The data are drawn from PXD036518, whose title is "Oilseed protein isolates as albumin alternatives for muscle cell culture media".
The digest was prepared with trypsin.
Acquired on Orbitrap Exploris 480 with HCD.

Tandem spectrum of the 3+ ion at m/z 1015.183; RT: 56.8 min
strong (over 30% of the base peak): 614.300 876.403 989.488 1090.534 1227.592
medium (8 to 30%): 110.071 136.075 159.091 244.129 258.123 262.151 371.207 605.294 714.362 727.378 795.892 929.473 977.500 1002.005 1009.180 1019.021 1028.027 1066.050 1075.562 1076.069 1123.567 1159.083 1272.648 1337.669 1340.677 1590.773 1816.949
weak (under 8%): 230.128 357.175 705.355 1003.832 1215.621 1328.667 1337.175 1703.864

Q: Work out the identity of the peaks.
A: imm H at 110.071 | imm Y at 136.075 | imm W at 159.091 | a2 at 230.128 | int. DK at 244.129 | b2 at 258.123 | y2 at 262.151 | int. IEN at 357.175 | b3 at 371.207 | y11-H2O 2+ at 605.294 | b13-H2O 2+ at 705.355 | b13 2+ at 714.362 | b6 at 727.378 | b14 2+ at 795.892 | y8 at 876.403 | y25 3+ at 929.473 | b17 2+ at 977.500 | y9 at 989.488 | y18 2+ at 1002.005 | p-H2O 3+ at 1009.180 | b18-H2O 2+ at 1019.021 | b18 2+ at 1028.027 | y19 2+ at 1066.050 | b19-H2O 2+ at 1075.562 | b19-H2O 2+ iso1 at 1076.069 | y10 at 1090.534 | y20 2+ at 1123.567 | y21 2+ at 1159.083 | y22 2+ at 1215.621 | y11 at 1227.592 | y23 2+ at 1272.648 | y24-NH3 2+ at 1328.667 | y24 2+ at 1337.175 | y24 2+ iso1 at 1337.669 | y12 at 1340.677 | b14 at 1590.773 | b15 at 1703.864 | b16 at 1816.949

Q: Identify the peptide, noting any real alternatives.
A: WAIENLADKGDTLYIIHTLPTSEAESR (confidence 0.99)